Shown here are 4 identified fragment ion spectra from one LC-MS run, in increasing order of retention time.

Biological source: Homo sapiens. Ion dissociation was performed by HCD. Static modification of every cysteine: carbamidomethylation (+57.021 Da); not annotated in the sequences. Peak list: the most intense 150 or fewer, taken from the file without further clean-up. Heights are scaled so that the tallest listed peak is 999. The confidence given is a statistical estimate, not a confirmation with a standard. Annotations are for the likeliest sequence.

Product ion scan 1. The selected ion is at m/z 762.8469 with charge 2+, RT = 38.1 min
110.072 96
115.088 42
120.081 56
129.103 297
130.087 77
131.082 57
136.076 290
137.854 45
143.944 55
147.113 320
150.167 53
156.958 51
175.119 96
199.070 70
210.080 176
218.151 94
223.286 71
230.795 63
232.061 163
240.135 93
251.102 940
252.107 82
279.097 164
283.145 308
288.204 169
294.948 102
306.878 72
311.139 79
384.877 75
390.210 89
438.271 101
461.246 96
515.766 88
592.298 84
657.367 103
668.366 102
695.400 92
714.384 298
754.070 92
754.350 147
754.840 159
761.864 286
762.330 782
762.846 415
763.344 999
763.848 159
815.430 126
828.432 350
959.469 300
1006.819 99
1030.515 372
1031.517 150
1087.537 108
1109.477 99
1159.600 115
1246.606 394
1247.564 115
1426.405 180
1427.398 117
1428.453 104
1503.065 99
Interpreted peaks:
m/z 120.08: immonium F
m/z 129.10: y1-H2O
m/z 130.09: y1-NH3
m/z 136.08: immonium Y
m/z 147.11: y1
m/z 251.10: a2
m/z 252.11: a2 iso1
m/z 279.10: b2
m/z 438.27: y3
m/z 515.77: y8++
m/z 668.37: y5
m/z 762.85: precursor++
m/z 815.43: y6
m/z 1030.52: y8
m/z 1031.52: y8 iso1
m/z 1246.61: y10
Best match: DYSENTFTEYKK
Probability correct: 99%

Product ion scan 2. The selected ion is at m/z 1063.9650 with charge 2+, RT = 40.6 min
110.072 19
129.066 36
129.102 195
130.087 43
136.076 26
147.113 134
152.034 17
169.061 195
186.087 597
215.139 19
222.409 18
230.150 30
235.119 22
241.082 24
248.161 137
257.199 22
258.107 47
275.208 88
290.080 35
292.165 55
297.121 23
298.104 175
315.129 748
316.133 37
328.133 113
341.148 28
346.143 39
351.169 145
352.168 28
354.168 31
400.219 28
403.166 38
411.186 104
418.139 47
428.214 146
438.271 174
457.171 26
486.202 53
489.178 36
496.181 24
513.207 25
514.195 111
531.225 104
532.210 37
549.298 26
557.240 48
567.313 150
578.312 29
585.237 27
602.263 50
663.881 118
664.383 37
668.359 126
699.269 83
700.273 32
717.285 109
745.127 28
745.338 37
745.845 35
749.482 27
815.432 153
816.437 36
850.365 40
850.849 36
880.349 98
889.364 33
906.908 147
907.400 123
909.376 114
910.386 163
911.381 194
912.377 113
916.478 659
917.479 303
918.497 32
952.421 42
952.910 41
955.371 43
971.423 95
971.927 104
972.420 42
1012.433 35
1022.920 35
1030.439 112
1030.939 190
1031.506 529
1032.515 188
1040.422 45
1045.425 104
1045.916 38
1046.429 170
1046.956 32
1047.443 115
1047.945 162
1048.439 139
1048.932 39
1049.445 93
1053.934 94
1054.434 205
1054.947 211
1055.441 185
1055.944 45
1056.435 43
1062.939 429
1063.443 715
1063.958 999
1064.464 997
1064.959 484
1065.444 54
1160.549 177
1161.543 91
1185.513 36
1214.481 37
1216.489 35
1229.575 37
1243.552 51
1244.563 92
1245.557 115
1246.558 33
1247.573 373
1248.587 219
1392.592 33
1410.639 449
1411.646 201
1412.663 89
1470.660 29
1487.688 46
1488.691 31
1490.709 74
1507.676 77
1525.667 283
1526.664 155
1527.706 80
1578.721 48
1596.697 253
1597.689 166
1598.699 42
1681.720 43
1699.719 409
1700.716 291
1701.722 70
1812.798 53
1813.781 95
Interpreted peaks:
m/z 129.10: y1-H2O
m/z 130.09: y1-NH3
m/z 136.08: immonium Y
m/z 147.11: y1
m/z 241.08: b2-NH3
m/z 257.20: y2-H2O
m/z 258.11: b2
m/z 275.21: y2
m/z 354.17: b3-NH3
m/z 403.17: ELC internal
m/z 438.27: y3
m/z 513.21: b4-H2O
m/z 514.20: b4-NH3
m/z 531.23: b4
m/z 549.30: y4-H2O
m/z 567.31: y4
m/z 585.24: b5-NH3
m/z 602.26: b5
m/z 668.36: y5
m/z 699.27: b6-H2O
m/z 700.27: b6-H2O iso1
m/z 717.29: b6
m/z 815.43: y6
m/z 816.44: y6 iso1
m/z 880.35: b7
m/z 916.48: y7
m/z 917.48: y7 iso1
m/z 1031.51: y8
m/z 1032.52: y8 iso1
m/z 1063.96: precursor++
m/z 1064.46: precursor++ iso1
m/z 1064.96: precursor++ iso2
m/z 1160.55: y9
m/z 1161.54: y9 iso1
m/z 1229.58: y10-H2O
m/z 1247.57: y10
m/z 1248.59: y10 iso1
m/z 1410.64: y11
m/z 1411.65: y11 iso1
m/z 1507.68: y12-H2O
m/z 1525.67: y12
m/z 1526.66: y12 iso1
m/z 1596.70: y13
m/z 1597.69: y13 iso1
m/z 1598.70: y13 iso2
Best match: QELCADYSEN[Deamidated]TFTEYKK
Probability correct: 99%

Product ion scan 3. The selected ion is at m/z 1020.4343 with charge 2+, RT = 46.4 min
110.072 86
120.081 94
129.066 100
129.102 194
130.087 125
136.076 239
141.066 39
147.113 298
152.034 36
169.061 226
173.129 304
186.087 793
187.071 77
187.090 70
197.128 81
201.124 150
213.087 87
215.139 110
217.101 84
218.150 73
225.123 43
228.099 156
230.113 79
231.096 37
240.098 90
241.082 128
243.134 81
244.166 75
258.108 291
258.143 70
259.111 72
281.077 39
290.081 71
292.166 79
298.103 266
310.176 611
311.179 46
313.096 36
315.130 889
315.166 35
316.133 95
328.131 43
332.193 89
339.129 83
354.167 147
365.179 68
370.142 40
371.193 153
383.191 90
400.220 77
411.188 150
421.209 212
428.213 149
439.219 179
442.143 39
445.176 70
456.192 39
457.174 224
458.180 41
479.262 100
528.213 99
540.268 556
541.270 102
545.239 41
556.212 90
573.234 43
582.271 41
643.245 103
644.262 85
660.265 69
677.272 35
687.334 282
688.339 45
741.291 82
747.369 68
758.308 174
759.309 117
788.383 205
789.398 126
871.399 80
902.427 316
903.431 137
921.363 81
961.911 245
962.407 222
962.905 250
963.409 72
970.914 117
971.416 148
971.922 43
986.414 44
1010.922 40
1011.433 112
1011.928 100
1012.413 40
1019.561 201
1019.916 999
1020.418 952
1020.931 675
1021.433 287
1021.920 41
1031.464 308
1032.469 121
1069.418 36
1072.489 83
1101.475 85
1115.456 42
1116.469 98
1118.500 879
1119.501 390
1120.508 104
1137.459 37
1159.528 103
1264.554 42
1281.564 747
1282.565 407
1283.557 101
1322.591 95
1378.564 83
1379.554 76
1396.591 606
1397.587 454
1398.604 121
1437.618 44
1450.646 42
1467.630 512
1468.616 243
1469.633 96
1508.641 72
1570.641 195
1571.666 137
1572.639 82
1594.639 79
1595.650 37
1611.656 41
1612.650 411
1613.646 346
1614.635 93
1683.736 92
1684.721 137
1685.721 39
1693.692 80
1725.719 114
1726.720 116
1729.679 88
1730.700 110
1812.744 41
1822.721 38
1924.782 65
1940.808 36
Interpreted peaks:
m/z 120.08: immonium F
m/z 129.10: y1-H2O
m/z 130.09: y1-NH3
m/z 136.08: immonium Y
m/z 147.11: y1
m/z 187.07: AD internal
m/z 213.09: TE-H2O internal
m/z 215.14: EL-CO internal
m/z 225.12: EL-H2O internal
m/z 231.10: TE internal
m/z 243.13: EL internal
m/z 292.17: y2-H2O
m/z 310.18: y2
m/z 311.18: y2 iso1
m/z 421.21: y3-H2O
m/z 439.22: y3
m/z 540.27: y4
m/z 541.27: y4 iso1
m/z 545.24: a4
m/z 556.21: b4-NH3
m/z 573.23: b4
m/z 687.33: y5
m/z 688.34: y5 iso1
m/z 741.29: b6-H2O
m/z 788.38: y6
m/z 902.43: y7
m/z 903.43: y7 iso1
m/z 1011.43: precursor-H2O++
m/z 1011.93: precursor-H2O++ iso1
m/z 1031.46: y8
m/z 1032.47: y8 iso1
m/z 1101.48: y9-NH3
m/z 1118.50: y9
m/z 1119.50: y9 iso1
m/z 1120.51: y9 iso2
m/z 1281.56: y10
m/z 1282.57: y10 iso1
m/z 1283.56: y10 iso2
m/z 1396.59: y11
m/z 1397.59: y11 iso1
m/z 1467.63: y12
m/z 1730.70: b14
Best match: [Acetyl]-QELCADYSENTFTEYK
Probability correct: 99%

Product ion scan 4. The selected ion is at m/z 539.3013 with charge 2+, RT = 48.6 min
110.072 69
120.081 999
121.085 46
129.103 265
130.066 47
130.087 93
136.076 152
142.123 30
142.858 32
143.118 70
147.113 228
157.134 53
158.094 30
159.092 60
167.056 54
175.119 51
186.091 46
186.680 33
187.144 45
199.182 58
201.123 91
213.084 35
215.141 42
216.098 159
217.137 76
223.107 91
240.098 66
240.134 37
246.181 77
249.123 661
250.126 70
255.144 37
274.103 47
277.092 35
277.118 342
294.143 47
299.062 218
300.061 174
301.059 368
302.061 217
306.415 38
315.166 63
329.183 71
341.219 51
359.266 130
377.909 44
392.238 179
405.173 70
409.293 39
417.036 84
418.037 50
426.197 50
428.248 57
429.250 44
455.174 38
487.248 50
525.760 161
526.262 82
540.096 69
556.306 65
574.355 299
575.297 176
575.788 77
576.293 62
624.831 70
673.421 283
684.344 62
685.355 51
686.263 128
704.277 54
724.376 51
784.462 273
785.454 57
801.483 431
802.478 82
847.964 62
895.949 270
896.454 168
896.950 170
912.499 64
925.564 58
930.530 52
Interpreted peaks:
m/z 120.08: immonium F
m/z 121.09: immonium F iso1
m/z 129.10: y1-H2O
m/z 130.09: y1-NH3
m/z 147.11: y1
m/z 216.10: SQ internal
m/z 246.18: y2
m/z 249.12: a2
m/z 250.13: a2 iso1
m/z 277.12: b2
m/z 315.17: QVS internal
m/z 329.18: SQL internal
m/z 341.22: QLV internal
m/z 359.27: y3
m/z 392.24: y7-H2O++
m/z 405.17: b3
m/z 428.25: VSQL internal
m/z 574.36: y5
m/z 673.42: y6
m/z 784.46: y7-NH3
m/z 801.48: y7
m/z 930.53: y8
Best match: FEQVSQLVK
Probability correct: 99%